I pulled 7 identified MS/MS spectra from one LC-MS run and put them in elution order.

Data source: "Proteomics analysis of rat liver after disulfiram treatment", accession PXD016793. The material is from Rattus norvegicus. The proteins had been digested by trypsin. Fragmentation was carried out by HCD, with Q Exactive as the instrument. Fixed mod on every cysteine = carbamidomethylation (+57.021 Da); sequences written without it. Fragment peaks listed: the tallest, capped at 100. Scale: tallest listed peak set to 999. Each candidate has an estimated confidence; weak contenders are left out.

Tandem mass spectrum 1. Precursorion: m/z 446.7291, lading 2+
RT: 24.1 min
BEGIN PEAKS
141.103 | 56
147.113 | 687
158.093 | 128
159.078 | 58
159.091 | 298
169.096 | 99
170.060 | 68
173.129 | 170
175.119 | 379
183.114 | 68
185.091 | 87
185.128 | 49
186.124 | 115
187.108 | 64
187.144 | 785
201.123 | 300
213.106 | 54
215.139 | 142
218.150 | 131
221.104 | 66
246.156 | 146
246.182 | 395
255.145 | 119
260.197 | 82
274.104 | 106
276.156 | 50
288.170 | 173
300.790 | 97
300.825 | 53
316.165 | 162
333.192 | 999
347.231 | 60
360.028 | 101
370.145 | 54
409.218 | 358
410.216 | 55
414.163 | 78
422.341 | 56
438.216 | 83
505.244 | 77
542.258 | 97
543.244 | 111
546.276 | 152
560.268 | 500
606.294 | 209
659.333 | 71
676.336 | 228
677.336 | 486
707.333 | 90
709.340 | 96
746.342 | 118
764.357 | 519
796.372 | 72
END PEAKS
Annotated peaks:
mz,ion
333.192,y2
147.113,y1
764.357,y7
560.268,b6
159.091,W immonium
606.294,y5
316.165,y2-NH3
746.342,b7
186.124,b2
543.244,b6-NH3
274.104,int(TGD)
169.096,b2-NH3
542.258,b6-H2O
707.333,y6
438.216,p-NH3^2
505.244,y4
159.078,int(GT)
Best hit: KGTTGDWK
P(correct): 0.99
Calculated monoisotopic mass: 891.4450 Da; Mass error: -1.5 ppm; Intensity explained: 44%
Likely co-fragmented peptide: KGNNESYHYAR (3+, m/z 446.88): y1 175.119, y2 246.156, y3 409.218, y4 546.276, y5 709.340, y6 796.372

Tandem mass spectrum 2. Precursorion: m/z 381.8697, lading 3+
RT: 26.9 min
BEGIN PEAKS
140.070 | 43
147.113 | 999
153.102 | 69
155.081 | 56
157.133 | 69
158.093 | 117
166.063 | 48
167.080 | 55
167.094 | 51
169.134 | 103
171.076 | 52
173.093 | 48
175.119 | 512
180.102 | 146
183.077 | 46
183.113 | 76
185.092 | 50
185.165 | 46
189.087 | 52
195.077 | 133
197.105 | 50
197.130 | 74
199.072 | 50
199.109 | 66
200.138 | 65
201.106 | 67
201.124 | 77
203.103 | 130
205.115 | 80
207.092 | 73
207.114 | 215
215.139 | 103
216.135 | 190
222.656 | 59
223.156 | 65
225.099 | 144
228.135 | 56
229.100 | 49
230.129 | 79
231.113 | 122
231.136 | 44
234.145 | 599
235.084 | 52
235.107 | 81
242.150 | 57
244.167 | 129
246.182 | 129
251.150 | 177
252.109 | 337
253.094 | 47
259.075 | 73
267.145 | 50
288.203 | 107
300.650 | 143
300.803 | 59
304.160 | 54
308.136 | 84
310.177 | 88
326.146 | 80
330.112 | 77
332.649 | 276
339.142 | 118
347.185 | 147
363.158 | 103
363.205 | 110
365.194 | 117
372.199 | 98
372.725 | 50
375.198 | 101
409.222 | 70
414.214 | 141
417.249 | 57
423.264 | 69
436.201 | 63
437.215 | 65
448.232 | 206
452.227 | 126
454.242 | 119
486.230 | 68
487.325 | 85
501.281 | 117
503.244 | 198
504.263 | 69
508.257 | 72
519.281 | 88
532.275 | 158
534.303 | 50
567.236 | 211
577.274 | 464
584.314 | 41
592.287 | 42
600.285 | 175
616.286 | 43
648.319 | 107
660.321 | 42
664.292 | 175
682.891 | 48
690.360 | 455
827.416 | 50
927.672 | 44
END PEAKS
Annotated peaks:
mz,ion
175.119,y1
577.274,y4
690.360,y5
448.232,y3
414.214,y6^2
454.242,b4
158.093,y1-NH3
288.203,y2
508.257,y8^2
437.215,b4-NH3
827.416,y6
Best hit: KTSHLECIR
P(correct): 0.99
Calculated monoisotopic mass: 1142.5866 Da; Mass error: +0.6 ppm; Intensity explained: 19%

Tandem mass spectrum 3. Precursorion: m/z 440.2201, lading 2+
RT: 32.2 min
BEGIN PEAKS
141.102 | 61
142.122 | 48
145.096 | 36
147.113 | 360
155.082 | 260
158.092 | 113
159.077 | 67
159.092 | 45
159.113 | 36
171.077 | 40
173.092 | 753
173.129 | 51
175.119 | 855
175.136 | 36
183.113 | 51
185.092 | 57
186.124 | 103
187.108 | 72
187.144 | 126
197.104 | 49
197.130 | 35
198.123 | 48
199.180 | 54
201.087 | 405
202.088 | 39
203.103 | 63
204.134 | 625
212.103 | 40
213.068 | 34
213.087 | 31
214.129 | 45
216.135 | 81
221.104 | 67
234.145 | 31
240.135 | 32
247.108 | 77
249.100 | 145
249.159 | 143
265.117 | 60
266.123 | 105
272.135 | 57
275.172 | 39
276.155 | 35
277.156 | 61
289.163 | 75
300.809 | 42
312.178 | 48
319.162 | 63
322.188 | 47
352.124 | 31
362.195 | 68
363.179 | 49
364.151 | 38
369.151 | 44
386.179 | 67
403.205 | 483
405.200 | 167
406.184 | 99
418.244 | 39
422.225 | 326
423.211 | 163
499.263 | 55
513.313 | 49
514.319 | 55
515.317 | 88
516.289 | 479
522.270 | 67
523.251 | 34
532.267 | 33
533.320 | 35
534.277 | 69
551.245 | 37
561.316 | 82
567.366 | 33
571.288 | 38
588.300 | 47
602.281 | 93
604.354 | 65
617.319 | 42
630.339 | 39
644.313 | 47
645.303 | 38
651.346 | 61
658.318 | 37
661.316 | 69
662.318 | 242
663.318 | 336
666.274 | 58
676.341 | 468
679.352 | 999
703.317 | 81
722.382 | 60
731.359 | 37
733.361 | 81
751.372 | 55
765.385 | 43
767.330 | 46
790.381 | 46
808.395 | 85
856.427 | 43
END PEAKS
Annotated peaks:
mz,ion
679.352,y5
175.119,y1
173.092,a2
403.205,y3
516.289,y4
201.087,b2
249.159,int(YL-CO)
158.092,y1-NH3
808.395,y6
289.163,y2
386.179,y3-NH3
277.156,int(YL)
272.135,y2-NH3
499.263,y4-NH3
790.381,y6-H2O
202.088,b2 iso1
364.151,b3
Best hit: AEYLNNR
P(correct): 0.99
Calculated monoisotopic mass: 878.4246 Da; Mass error: +1.2 ppm; Intensity explained: 40%

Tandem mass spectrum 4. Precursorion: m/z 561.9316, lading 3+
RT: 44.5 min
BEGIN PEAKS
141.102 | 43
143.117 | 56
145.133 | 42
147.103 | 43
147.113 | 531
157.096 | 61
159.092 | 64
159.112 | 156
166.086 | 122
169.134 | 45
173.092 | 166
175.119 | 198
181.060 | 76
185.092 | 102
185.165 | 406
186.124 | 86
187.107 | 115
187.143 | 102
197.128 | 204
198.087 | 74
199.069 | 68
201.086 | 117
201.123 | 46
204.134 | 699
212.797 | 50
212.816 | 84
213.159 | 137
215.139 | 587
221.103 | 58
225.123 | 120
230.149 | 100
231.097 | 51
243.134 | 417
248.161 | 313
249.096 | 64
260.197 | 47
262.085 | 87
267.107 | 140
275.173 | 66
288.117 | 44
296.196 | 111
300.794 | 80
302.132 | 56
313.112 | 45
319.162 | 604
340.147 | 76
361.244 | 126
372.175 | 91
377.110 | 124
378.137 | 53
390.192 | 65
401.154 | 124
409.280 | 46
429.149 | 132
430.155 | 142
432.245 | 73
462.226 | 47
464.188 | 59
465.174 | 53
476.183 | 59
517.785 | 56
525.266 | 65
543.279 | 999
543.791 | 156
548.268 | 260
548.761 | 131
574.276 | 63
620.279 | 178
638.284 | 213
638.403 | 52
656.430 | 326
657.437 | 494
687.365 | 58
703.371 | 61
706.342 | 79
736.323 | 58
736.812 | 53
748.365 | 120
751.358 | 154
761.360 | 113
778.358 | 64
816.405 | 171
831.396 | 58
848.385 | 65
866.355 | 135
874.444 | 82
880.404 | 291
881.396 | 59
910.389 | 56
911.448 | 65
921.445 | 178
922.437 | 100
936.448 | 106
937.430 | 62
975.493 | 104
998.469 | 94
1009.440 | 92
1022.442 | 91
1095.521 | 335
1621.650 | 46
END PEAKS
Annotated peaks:
mz,ion
185.165,a2
1095.521,y9
548.268,y9^2
175.119,y1
620.279,y5
213.159,b2
748.365,y6
296.196,b3-CH4SO
998.469,y8
525.266,b5-CH4SO
911.448,y7
736.323,y12^2
302.132,y5-NH3^2
Best hit: IVM(ox)NDPSYKENAMR
P(correct): 0.90
Calculated monoisotopic mass: 1682.7756 Da; Mass error: -1.6 ppm; Intensity explained: 15%

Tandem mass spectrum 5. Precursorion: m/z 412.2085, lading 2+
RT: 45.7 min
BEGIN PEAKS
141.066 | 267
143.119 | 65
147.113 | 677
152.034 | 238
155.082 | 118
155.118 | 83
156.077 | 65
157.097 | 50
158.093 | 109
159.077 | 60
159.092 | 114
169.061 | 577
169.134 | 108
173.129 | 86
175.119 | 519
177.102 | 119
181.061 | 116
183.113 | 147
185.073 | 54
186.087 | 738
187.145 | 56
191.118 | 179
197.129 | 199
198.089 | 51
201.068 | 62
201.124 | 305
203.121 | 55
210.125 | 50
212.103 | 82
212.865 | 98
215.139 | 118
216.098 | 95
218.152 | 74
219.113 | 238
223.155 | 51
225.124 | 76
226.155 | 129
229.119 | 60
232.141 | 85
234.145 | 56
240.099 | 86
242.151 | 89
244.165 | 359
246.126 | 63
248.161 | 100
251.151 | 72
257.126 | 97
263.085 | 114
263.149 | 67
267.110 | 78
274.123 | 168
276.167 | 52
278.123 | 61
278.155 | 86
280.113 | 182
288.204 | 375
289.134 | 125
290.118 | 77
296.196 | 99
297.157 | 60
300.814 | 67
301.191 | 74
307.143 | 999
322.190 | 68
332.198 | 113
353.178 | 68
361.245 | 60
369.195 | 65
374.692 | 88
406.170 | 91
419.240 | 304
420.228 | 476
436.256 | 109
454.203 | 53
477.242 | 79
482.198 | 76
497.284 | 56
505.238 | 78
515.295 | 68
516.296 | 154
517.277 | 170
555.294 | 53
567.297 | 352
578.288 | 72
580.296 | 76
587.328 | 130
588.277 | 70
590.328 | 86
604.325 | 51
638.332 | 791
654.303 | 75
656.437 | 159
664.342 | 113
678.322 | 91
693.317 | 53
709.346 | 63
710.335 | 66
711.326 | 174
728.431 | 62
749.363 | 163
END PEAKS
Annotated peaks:
mz,ion
307.143,y2
638.332,y5
186.087,b2
147.113,y1
169.061,b2-NH3
420.228,y3
567.297,y4
517.277,b5
749.363,y6-NH3
289.134,y2-H2O
332.198,int(AFL)
158.093,a2
257.126,b3
240.099,b3-NH3
290.118,y2-NH3
Best hit: GQAFLCK
P(correct): 0.98
Calculated monoisotopic mass: 822.4058 Da; Mass error: -4.1 ppm; Intensity explained: 37%

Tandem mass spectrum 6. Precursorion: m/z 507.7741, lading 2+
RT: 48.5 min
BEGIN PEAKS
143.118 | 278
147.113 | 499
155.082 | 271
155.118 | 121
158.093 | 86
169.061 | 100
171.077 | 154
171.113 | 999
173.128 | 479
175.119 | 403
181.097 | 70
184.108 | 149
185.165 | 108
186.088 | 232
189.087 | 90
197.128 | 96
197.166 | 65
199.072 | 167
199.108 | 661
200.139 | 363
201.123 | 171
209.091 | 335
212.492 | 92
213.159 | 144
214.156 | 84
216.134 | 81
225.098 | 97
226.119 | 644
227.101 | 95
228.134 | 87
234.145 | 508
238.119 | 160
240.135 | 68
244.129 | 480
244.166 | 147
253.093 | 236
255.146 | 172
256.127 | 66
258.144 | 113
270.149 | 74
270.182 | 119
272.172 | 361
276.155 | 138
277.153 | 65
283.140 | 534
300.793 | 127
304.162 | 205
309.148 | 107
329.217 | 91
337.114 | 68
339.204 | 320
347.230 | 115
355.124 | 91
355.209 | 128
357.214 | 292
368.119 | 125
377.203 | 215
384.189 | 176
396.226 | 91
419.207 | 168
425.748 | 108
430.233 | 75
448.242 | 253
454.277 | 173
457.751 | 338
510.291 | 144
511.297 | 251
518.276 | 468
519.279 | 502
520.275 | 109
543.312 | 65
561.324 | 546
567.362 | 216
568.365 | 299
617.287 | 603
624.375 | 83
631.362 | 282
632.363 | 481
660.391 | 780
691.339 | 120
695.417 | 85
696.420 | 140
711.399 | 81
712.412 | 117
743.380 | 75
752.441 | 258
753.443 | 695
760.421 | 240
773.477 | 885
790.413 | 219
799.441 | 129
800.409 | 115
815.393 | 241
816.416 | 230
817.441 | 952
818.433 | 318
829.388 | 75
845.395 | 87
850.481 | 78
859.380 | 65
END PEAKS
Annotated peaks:
mz,ion
171.113,a2
199.108,b2
518.276,y4
175.119,y1
272.172,y2
631.362,y5
752.441,y7-CH4SO
567.362,y5-CH4SO
384.189,b4
454.277,y4-CH4SO
255.146,y2-NH3
419.207,y3
238.119,b3-H2O
355.209,y3-CH4SO
228.134,a3
158.093,y1-NH3
695.417,y6-CH4SO
743.380,b7
181.097,b2-H2O
256.127,b3
Best hit: TPGQIVM(ox)PR
P(correct): 0.99
Calculated monoisotopic mass: 1013.5328 Da; Mass error: +0.8 ppm; Intensity explained: 21%

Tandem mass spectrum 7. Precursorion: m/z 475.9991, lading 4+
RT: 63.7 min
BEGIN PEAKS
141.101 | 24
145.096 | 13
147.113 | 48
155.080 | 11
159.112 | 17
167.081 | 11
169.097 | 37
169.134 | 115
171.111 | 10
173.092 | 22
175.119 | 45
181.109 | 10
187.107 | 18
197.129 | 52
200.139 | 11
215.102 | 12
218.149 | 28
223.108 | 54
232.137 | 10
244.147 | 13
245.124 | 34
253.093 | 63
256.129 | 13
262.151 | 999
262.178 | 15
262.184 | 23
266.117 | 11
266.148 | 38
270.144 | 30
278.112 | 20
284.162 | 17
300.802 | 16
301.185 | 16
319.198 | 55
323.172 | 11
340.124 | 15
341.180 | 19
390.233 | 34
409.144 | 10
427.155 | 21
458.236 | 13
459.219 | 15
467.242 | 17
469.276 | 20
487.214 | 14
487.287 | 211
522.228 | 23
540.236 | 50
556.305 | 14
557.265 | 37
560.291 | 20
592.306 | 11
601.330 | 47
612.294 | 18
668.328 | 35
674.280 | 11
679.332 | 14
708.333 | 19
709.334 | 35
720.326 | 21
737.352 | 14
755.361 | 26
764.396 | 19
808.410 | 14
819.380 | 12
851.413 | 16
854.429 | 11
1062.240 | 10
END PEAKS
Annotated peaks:
mz,ion
487.287,y5
253.093,b2
319.198,y3
540.236,b5
147.113,y1
601.330,y6
266.148,int(PVS-H2O)
668.328,b6
390.233,y4
270.144,int(PAT)
218.149,y2
522.228,b5-H2O
427.155,b4
560.291,b11-H2O^2
469.276,y5-H2O
341.180,int(PATA)
764.396,y7
187.107,y4-NH3^2
284.162,int(PVS)
467.242,b9-H2O^2
301.185,y3-H2O
851.413,y8
340.124,b3
244.147,y5^2
200.139,y2-H2O
409.144,b4-H2O
Best hit: HDSSLKPVSVSYNPATAK
P(correct): 0.99
Calculated monoisotopic mass: 1899.9690 Da; Mass error: -0.9 ppm; Intensity explained: 32%